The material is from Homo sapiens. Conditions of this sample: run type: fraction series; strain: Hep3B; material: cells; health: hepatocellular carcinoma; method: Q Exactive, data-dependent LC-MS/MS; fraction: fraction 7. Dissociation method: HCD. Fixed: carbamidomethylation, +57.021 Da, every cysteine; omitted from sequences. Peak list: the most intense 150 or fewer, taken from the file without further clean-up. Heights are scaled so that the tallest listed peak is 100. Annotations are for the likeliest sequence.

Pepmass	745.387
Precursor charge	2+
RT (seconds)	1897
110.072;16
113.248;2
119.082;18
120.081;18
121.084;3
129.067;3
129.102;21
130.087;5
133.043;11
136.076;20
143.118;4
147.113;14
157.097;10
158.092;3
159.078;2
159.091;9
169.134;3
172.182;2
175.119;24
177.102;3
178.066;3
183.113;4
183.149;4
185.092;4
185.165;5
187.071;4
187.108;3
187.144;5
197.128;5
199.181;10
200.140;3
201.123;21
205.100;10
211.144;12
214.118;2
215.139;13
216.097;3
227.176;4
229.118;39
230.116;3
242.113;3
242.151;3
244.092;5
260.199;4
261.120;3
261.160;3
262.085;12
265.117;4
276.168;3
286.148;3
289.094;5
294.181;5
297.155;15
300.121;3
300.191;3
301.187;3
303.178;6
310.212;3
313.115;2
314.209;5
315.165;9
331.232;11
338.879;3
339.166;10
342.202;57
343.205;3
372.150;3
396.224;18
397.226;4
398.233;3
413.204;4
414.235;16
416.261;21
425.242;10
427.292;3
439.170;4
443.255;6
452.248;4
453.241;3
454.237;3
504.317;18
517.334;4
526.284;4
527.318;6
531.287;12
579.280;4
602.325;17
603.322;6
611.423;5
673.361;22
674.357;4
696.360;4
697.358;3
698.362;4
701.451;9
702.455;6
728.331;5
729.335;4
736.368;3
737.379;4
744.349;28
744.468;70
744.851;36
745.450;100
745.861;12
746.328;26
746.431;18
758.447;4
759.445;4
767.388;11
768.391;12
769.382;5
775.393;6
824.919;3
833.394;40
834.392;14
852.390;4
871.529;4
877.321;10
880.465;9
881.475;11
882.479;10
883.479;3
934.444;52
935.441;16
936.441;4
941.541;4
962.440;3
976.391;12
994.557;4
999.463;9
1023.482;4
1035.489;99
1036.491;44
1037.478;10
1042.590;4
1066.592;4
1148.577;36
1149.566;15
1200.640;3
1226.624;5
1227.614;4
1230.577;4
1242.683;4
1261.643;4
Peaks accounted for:
1035.489,y9
342.202,b3
934.444,y8
1036.491,y9 M+1
833.394,y7
229.118,b2
1148.577,y10
175.119,y1
673.361,y6
201.123,a2
416.261,y3
602.325,y5
935.441,y8 M+1
834.392,y7 M+1
215.139,LT internal
531.287,y4
262.085,TC internal
133.043,imm(C(cam))
199.181,IL-CO internal
303.178,y2
197.128,LT-H2O internal
187.144,LT-CO internal
314.209,a3
227.176,IL internal
187.071,AD internal
936.441,y8 M+2
242.151,IQ internal
158.092,y1-NH3
286.148,y2-NH3
343.205,b3 M+1
159.078,AD-CO internal
Match: IDILTTCAADIQR
Estimated confidence: confident
Molecular formula: C62H108N18O22S | Monoisotopic mass: 1488.7606 Da | Matched intensity: 39% | Backbone bonds with an ion: 11 of 12 | Protein: U5 small nuclear ribonucleoprotein 200 kDa helicase (SNRNP200, O75643) | Species: Homo sapiens | Precursor neutral mass: 1488.759 Da | Order not shown by the fragments: I1-D2